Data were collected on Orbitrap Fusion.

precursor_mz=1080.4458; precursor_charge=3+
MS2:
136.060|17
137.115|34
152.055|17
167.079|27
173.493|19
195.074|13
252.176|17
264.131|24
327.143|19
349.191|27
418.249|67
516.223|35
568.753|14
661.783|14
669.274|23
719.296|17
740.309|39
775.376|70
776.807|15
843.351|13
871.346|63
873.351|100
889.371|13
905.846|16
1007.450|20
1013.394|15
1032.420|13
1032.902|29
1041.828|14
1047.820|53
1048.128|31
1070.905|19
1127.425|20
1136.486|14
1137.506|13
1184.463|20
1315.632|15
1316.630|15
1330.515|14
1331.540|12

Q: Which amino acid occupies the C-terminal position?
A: K, that is, lysine.

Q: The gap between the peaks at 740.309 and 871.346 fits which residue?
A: The gap is 131.037, which matches methionine (M), residue mass 131.040.

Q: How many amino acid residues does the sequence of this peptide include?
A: 27 amino acid residues.

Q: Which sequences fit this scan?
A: R(+10)C(cam)PNMAMK(+8)EADDDEEVDDNIPEMPS(ph)PK(+8)
Chance of being right: 99%

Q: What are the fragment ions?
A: 873.351 (y7), 775.376 (y7-98), 418.249 (y4-98), 871.346 (b7), 740.309 (b6), 516.223 (y4), 137.115 (y1-18), 669.274 (b5), 1007.450 (b8), 1127.425 (b19^2+), 327.143 (b2), 719.296 (b12^2+), 252.176 (y2), 905.846 (b15^2+), 776.807 (b13^2+), 1330.515 (y11), 1136.486 (b9), 568.753 (b9^2+), 661.783 (b11^2+), 843.351 (a7), 1137.506 (b9 isotope), 1331.540 (y11 isotope)